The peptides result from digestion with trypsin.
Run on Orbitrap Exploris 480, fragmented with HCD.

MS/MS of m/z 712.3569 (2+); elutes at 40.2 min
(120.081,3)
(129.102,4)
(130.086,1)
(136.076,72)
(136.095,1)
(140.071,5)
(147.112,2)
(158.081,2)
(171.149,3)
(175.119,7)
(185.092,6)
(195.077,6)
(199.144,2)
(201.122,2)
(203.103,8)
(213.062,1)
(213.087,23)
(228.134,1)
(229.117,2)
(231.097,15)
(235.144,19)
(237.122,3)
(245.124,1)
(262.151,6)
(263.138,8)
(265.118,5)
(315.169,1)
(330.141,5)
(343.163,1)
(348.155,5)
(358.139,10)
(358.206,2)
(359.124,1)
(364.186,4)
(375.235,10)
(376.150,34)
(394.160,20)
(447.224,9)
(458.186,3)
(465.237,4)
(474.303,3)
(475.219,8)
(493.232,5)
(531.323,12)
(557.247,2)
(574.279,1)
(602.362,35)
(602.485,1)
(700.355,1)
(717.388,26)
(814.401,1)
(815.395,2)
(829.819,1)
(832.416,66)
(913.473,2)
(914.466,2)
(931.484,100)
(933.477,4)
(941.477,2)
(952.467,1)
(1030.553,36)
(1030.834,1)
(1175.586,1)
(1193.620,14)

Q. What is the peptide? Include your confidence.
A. ETYVVDDAGVLSR - confident, 99%

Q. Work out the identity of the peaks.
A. 136.076 Imm-Y, 171.149 int. VV-CO, 175.119 y1, 199.144 int. VV, 201.122 int. LS, 203.103 a2, 213.087 b2-H2O, 228.134 int. AGV, 231.097 b2, 235.144 int. YV-CO, 237.122 int. TY-CO, 245.124 y2-NH3, 262.151 y2, 263.138 int. YV, 265.118 int. TY, 343.163 int. DAGV, 358.206 y3-NH3, 364.186 int. TYV, 375.235 y3, 376.150 b3-H2O, 394.160 b3, 465.237 a4, 474.303 y4, 475.219 b4-H2O, 493.232 b4, 531.323 y5, 602.362 y6, 700.355 y7-NH3, 717.388 y7, 814.401 y8-H2O, 815.395 y8-NH3, 832.416 y8, 913.473 y9-H2O, 931.484 y9, 1030.553 y10, 1193.620 y11

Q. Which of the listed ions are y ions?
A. y1, y2, y3, y4, y5, y6, y7, y8, y9, y10 and y11.

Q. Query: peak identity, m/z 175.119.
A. Peak m/z 175.119 -> y1: the last residue (R), charge 1+.

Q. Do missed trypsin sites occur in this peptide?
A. Missed sites: 0.

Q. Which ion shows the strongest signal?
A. The signal at m/z 931.484 is annotated y9: the last 9 residues (VDDAGVLSR), charge 1+.